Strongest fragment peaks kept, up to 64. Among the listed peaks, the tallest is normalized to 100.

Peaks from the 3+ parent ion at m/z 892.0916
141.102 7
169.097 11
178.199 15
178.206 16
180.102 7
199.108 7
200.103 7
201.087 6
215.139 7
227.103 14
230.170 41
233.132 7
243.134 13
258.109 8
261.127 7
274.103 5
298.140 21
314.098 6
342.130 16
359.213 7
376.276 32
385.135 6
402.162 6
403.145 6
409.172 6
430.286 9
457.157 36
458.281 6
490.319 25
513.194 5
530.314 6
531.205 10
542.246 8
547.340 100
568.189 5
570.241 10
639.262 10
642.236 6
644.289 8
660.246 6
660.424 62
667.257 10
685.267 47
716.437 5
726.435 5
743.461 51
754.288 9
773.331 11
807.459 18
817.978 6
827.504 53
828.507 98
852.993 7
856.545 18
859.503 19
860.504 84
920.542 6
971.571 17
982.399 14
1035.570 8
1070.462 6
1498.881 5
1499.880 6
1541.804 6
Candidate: IESDAQEPAEPEDDLDIM(+15.99)LGNK(+229.16) 99%
Formula: C109[13C]4H181N26[15N]O45S
Theoretical neutral mass: 2673.2530 Da
Precursor mass error: -0.0 ppm
Explained intensity: 53%
Backbone bonds with an ion: 11 of 21
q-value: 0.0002
Protein match: Eukaryotic translation initiation factor 2 subunit 2 (Eif2s2, Q99L45)
Stretches of unproven order: I1-E2, S3-Q6, P8-E10, P11-L15
Fragment annotation:
mz,ion
215.14,a2
230.17,intact tag
243.13,b2
274.10,internal SDA
298.14,internal EPA
342.13,internal PED
376.28,y1
402.16,internal SDAQ
403.15,internal ESDA
457.16,internal PEDD
490.32,y2
530.31,y3-17
547.34,y3
570.24,internal PEDDL
639.26,internal PAEPED
644.29,b6
660.42,y4
685.27,internal PEDDLD
743.46,y5-64
773.33,b7
807.46,y5
856.55,y6-64
920.54,y6
971.57,y7-64
1035.57,y7
1070.46,b10

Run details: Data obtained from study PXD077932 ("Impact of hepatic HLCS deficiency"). Sample origin: Mus musculus. Experimental condition: run type: fraction series; material: liver; genotype: Hlcs floxed; time: 24 h fasted; tmt mix: eGFP-injected control and iCre-injected Hlcs liver knockout; fraction: 2. Cleavage enzyme: trypsin. MS/MS on Orbitrap Fusion Lumos, fragmentation by HCD.